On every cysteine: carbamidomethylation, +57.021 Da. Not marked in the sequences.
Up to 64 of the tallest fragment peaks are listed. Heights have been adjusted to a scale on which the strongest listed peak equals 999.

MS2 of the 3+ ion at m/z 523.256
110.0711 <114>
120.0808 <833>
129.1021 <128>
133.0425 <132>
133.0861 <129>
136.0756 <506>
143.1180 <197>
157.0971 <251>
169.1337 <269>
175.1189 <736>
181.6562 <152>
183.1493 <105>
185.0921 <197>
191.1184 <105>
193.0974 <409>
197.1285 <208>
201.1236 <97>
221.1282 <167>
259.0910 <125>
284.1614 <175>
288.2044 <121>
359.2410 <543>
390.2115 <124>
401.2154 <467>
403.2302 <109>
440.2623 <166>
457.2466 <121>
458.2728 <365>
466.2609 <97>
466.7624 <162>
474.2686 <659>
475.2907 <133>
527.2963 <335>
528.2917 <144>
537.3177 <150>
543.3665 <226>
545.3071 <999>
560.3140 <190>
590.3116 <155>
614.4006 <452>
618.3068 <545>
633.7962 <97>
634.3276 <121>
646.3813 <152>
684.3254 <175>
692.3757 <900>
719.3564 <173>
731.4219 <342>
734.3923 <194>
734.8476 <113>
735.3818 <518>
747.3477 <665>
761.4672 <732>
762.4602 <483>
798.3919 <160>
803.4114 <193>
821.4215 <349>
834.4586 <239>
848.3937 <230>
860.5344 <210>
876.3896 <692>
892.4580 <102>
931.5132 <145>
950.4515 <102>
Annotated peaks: y1 175.12 | y2 288.20 | y3 359.24 | y4 474.27 | y5 545.31 | y6 692.38 | y7 821.42 | y8 950.45 | b4 458.27 | b5 618.31 | b6 747.35 | b7 876.39 | y4-NH3 457.25 | y5-H2O 527.30 | y7-H2O 803.41 | b2-NH3^2+ 120.08 | b4-H2O 440.26 | b4-NH3^2+ 221.13 | a5 590.31 | a6 719.36 | a7 848.39 | internal-VT 201.12 | internal-EE 259.09 | imm C(cam) 133.04
Call: RVTTCEEFADALR (99%)
Mods: only the fixed ones | Monoisotopic mass: 1566.7460 Da | Share of listed intensity explained: 51% | Backbone bonds with an ion: 9 of 12 | Protein match: Putative acetolactate synthase large subunit IlvX (ilvX, O53554) | Position in protein: 483-495

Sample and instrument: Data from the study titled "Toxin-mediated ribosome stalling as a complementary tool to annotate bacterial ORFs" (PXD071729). The sample was prepared from Mycobacterium tuberculosis H37Rv. Protease used: trypsin. Instrument | Orbitrap Eclipse.